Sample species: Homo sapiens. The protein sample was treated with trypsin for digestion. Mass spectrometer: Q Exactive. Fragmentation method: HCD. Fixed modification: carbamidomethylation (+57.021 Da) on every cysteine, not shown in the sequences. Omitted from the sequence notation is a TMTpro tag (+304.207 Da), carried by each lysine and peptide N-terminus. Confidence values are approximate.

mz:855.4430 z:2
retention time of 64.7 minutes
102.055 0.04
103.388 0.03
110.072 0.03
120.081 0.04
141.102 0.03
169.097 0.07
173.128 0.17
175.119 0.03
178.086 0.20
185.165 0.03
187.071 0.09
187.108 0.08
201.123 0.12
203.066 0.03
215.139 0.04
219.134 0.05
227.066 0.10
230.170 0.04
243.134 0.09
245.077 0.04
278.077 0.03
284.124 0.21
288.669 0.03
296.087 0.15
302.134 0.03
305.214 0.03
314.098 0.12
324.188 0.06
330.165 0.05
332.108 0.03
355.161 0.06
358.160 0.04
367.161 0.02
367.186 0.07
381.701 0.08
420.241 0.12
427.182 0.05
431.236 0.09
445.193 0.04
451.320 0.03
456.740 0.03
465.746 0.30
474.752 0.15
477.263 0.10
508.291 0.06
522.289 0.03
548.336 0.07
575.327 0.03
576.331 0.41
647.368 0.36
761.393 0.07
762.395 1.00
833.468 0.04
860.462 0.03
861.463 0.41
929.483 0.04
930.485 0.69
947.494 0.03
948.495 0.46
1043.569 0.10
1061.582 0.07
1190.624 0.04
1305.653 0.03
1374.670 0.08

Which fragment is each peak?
[(219.134, "y2 +IS"), (420.241, "b1 +D"), (477.263, "b2 +G"), (576.331, "b3 +V"), (647.368, "b4 +A"), (762.395, "b5 +D"), (861.463, "b6 +V"), (948.495, "b7 +S"), (1061.582, "b8 +I"), (1190.624, "b9 +E"), (1305.653, "b10 +D"), (201.123, "y2-H2O"), (930.485, "b7-H2O"), (1043.569, "b8-H2O"), (1374.670, "b11-H2O"), (548.336, "a3"), (833.468, "a6"), (169.097, "internal VS-H2O"), (187.071, "internal AD"), (187.108, "internal VS"), (203.066, "internal DS"), (215.139, "internal IE-CO"), (227.066, "internal ED-H2O"), (243.134, "internal IE"), (245.077, "internal ED"), (284.124, "internal DVS-H2O"), (302.134, "internal DVS"), (314.098, "internal EDS-H2O"), (330.165, "internal SIE"), (332.108, "internal EDS"), (358.160, "internal IED"), (445.193, "internal SIED"), (102.055, "imm. E"), (305.214, "whole tag")]

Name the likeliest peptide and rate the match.
DGVADVSIEDSVIS
Match confidence: confident

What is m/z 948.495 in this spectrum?
m/z 948.495 corresponds to b7, i.e. the first 7 residues (DGVADVS), charge 1+.